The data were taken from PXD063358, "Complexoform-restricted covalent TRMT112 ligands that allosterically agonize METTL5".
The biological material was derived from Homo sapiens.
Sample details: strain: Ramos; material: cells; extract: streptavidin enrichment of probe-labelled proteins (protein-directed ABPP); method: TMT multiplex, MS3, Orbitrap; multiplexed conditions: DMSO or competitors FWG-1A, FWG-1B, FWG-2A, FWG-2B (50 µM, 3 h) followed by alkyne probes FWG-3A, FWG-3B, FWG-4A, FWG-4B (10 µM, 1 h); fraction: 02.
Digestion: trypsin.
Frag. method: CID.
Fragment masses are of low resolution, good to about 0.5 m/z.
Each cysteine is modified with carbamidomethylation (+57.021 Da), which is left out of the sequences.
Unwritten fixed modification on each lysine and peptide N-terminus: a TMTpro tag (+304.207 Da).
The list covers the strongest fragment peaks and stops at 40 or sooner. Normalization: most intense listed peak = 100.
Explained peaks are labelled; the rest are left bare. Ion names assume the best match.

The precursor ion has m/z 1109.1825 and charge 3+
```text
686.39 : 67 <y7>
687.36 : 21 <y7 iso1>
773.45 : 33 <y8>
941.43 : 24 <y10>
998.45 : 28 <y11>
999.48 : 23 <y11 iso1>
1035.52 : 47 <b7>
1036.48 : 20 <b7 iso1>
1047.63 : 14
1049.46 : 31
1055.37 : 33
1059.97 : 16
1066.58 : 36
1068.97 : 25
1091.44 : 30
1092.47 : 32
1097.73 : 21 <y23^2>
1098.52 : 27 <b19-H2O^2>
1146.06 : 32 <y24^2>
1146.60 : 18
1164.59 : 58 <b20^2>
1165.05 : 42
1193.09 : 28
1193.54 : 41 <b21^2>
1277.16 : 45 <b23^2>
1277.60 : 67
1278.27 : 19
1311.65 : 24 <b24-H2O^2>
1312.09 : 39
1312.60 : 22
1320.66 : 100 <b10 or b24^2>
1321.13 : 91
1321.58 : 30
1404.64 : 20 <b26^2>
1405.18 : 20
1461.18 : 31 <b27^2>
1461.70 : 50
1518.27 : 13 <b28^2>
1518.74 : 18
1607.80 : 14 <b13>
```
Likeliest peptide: EQAEGSEPTSGTEGPEHSVNGPASPALNQGS, probability 90%
Molecular formula: C130[13C]7H214N38[15N]2O56 | Calculated monoisotopic mass: 3324.5303 Da | Mass error: -1.4 ppm | Backbone bonds with an ion: 10 of 30 | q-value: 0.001 | Protein: Receptor-type tyrosine-protein phosphatase C (PTPRC, P08575) | Location: 1276-1306 | Observed mass: 3324.526 Da | Order not fixed by the main ion series: E1-E7, T9-E13, G14-N20, P22-A23, P25-A26, Q29-S31